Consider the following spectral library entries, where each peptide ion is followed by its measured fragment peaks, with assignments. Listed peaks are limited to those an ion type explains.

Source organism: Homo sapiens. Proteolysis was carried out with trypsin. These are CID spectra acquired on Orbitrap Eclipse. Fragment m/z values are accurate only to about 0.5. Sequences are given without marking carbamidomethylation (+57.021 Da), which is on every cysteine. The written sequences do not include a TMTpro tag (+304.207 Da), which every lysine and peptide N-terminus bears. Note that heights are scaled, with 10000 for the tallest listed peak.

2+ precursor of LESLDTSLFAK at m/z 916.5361
	451.4 10000 y1
	862.5 8480 b5
	970.7 8048 y6
	1381.8 7644 b10
	669.5 4438 y3
	522.4 4424 y2
	1414.8 3563 y10
	547.3 3530 b2
	418.3 3318 b1
	1310.8 3256 b9
	1285.8 3096 y9
	634.4 2900 b3
	1085.6 2806 y7
	782.7 2583 y4
	1163.7 2433 b8
	1382.7 2329 b10 13C
	1145.7 2006 b8-18
	1198.8 1967 y8
	1050.6 1775 b7
Assignment confidence: 0.99